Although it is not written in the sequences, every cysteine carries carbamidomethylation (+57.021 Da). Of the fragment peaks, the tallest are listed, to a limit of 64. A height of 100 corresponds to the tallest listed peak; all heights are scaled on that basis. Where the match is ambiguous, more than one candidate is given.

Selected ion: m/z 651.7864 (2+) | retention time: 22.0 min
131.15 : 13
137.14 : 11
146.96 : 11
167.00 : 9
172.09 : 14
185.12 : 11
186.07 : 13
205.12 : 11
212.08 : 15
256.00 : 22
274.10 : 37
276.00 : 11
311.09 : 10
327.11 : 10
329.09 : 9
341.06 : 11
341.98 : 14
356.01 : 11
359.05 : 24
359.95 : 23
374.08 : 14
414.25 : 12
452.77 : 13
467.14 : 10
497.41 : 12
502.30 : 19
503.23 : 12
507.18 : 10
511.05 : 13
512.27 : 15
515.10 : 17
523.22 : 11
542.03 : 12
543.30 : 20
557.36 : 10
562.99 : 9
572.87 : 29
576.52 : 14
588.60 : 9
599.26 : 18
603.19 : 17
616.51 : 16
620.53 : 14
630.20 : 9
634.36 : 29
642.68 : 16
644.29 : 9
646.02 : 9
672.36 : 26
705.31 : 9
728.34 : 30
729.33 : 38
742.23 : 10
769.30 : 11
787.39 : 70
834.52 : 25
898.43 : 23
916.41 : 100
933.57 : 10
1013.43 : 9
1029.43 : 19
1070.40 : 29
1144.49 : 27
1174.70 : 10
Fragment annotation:
131.15,a2
185.12,y1
274.10,b3
327.11,y3
414.25,y4
543.30,y5
572.87,y10 2+
616.51,y11 2+
642.68,p-H2O 2+
672.36,y6
742.23,b7-H2O
769.30,y7-H2O
787.39,y7
898.43,y8-H2O
916.41,y8
1029.43,y9 or b10-H2O
1144.49,y10
Candidate peptides:
  ASDLEDEESAAR(+10), almost certain
PTMs: a heavy SILAC label on R12 | Elemental formula: C44[13C]6H81N11[15N]4O25 | Calculated monoisotopic mass: 1301.5611 Da | Precursor error: -2.2 ppm | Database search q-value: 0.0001 | Protein match: Zinc finger CCCH domain-containing protein 18 (ZC3H18, Q86VM9) | Observed mass: 1301.558 Da

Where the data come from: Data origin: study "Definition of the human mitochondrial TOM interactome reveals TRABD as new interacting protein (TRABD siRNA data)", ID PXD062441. The sample was taken from Homo sapiens. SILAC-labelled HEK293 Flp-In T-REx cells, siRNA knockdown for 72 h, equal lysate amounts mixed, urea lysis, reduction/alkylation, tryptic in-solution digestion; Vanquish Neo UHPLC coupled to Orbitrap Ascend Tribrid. Sample details: strain: HEK293 Flp-In T-REx; material: whole cell lysate; medium: SILAC DMEM high glucose with 10% dialyzed FBS; time: 72 h after siRNA transfection; silac mix: TRABD siRNA versus non-targeting siRNA. Protease: trypsin. Recorded with HCD fragmentation (instrument: Orbitrap Ascend). Expect fragment mass errors of up to 0.5 m/z.